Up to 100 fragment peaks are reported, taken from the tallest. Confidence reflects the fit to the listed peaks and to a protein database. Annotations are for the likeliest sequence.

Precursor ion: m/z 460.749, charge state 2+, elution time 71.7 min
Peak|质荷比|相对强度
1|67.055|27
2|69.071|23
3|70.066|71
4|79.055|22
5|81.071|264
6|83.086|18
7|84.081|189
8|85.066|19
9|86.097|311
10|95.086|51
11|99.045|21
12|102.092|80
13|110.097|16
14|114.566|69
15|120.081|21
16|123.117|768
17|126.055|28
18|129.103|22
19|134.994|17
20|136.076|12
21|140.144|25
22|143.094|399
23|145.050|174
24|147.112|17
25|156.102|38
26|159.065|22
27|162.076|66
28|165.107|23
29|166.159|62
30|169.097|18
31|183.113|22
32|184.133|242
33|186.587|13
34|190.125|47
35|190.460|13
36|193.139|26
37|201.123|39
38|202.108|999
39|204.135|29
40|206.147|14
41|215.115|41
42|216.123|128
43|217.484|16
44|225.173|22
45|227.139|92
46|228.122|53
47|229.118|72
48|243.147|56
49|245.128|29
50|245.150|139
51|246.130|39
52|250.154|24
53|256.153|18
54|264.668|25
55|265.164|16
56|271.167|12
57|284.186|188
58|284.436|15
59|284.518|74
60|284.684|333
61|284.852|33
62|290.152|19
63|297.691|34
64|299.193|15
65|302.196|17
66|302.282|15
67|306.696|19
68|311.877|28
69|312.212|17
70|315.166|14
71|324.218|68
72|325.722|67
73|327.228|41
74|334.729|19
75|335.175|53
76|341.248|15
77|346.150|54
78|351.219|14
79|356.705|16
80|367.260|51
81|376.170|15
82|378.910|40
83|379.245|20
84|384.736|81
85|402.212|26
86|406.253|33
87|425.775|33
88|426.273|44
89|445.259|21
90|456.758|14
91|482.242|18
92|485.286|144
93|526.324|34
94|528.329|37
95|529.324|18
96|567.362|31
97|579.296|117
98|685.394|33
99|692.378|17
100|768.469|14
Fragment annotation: y1 +K 147.112; y2 +G 204.135; y3 +M 335.175; y4 +F 482.242; y5 +P 579.296; y5++ 290.152; y6 +I 692.378; b2 +LD 229.118; y1-H2O 129.103; a2 201.123; imm. P 70.066; imm. K-NH3 84.081; imm. L/I 86.097; imm. F 120.081
ID: LDIPFMGK
ID confidence: 0.90
PTMs: none
Molecular formula: C43H69N9O11S
Calculated mass: 919.4837 Da
Share of listed intensity explained: 14%
Bond coverage: 6 of 7
From protein: thioredoxin-dependent peroxiredoxin (Esi_0015_0018, D8LFG4)
Protein positions: 171-178
Neutral mass: 919.483 Da
Stretches of unproven order: L1-D2

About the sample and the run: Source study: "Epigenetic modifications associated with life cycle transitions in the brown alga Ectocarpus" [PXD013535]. The sample was prepared from Ectocarpus siliculosus. Conditions of this sample: strain: Ec32; material: histones from isolated nuclei; extract: acid-extracted histones, SDS-PAGE gel band, protease digest. Enzymatic digestion was performed using trypsin. MS2 spectra: HCD, acquired on Q Exactive HF-X.